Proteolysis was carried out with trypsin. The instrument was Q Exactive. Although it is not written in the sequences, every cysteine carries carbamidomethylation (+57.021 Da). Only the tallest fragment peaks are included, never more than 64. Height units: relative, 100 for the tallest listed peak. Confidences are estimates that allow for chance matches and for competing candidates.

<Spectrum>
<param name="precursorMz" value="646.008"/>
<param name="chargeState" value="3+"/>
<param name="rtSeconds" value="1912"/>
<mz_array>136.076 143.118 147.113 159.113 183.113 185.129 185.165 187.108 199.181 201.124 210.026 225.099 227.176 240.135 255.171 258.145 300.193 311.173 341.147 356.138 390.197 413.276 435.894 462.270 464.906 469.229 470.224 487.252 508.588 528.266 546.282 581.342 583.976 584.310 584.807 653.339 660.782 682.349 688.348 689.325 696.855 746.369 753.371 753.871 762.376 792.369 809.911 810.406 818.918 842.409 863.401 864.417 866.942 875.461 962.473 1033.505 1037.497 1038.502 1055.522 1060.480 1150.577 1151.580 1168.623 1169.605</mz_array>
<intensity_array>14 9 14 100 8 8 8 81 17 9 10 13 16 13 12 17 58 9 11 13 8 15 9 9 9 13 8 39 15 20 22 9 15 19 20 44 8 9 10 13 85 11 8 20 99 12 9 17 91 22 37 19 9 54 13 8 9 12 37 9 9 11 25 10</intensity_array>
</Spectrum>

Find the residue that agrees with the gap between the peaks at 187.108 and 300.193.
The difference is 113.085, which corresponds to leucine or isoleucine (L/I), residue mass 113.084.

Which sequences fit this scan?
SVILMSHLGRPNGSPNEK
Confidence: 99%

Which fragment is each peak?
159.11 → a2
762.38 → y14++
818.92 → y15++
696.86 → y13++
187.11 → b2
300.19 → b3
875.46 → y16++
653.34 → y12++
487.25 → y4
1055.52 → y10
1168.62 → y11
842.41 → y8
546.28 → y15+++
528.27 → y10++
584.81 → y11++
584.31 → y16+++ iso1
199.18 → int IL-CO
258.15 → y2-H2O
810.41 → y15-NH3++
227.18 → int IL
413.28 → b4
583.98 → y16+++
147.11 → y1
356.14 → int MSH
225.10 → int SH
1038.50 → y10-NH3
341.15 → int PNE
1151.58 → y11-NH3
688.35 → y13-NH3++
809.91 → y15-H2O++
866.94 → y16-NH3++
470.22 → y4-NH3
390.20 → y3
753.37 → y14-H2O++